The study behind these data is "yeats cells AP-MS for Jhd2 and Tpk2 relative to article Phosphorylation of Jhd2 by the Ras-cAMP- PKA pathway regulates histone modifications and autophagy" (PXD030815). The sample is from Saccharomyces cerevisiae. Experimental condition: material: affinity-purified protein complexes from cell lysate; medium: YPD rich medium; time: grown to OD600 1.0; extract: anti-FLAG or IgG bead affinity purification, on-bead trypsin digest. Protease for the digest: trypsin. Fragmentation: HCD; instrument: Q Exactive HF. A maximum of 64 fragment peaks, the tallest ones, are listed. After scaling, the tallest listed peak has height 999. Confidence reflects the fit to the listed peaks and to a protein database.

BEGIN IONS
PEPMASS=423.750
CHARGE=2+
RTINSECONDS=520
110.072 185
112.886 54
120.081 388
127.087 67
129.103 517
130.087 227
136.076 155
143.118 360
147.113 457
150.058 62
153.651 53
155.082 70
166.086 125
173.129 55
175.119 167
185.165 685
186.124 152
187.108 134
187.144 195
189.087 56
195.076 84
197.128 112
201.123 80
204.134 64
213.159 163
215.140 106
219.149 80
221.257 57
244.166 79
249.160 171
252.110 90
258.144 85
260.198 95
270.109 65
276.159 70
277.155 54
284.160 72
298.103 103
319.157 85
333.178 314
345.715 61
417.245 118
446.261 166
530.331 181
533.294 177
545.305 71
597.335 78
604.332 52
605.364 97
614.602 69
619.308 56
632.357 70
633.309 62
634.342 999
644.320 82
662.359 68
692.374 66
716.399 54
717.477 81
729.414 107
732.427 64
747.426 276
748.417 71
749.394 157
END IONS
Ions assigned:
- 129.103: y1-H2O
- 130.087: y1-NH3
- 147.113: y1
- 185.165: a2
- 213.159: b2
- 258.144: y2-H2O
- 276.159: y2
- 333.178: y3
- 446.261: y4
- 533.294: y5
- 634.342: y6
- 729.414: y7-H2O
- 747.426: y7
Top candidate: VLTSIGEK
Confidence in the match: very high
PTMs: none
Formula: C37H67N9O13
Monoisotopic mass: 845.4858 Da
Matched intensity: 45%
Source protein: Calmodulin (CMD1, P06787)
Location: 109-116
Species: Saccharomyces cerevisiae
Measured neutral mass: 845.485 Da
Peptide ends: one end was not made by the enzyme